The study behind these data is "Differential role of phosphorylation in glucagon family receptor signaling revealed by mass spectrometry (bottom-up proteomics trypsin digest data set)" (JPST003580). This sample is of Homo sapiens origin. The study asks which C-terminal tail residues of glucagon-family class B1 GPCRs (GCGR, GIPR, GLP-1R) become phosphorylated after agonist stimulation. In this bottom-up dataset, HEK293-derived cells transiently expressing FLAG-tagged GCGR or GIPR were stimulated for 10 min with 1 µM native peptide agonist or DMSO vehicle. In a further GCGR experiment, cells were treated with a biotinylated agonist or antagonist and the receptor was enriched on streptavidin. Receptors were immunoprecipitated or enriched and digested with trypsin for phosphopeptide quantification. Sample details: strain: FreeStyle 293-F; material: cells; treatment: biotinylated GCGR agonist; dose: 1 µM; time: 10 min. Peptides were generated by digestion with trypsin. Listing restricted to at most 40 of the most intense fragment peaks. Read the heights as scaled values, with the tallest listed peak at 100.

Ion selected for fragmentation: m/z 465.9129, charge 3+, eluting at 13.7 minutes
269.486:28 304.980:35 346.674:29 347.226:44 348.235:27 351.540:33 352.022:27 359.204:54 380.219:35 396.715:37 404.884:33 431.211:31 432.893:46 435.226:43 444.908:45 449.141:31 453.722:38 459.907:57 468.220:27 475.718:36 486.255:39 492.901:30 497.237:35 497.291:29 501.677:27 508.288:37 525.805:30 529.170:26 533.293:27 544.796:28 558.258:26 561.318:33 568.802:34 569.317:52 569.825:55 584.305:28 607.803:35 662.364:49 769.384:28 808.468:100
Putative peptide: EESGK(+57.02)PGAHVTVK
How sure: 0.60
Close rivals: EESGKPGAH(+57.02)VTVK [0.20]
Positional isomers that this scan does not fully resolve.
Observed mass: 1394.717 Da
Interpreted peaks, taking the likeliest candidate: 347.226: y3, 459.907: prec-H2O+++, 475.718: b9++, 497.291: y9++, 525.805: y10++, 569.317: y11++, 808.468: y8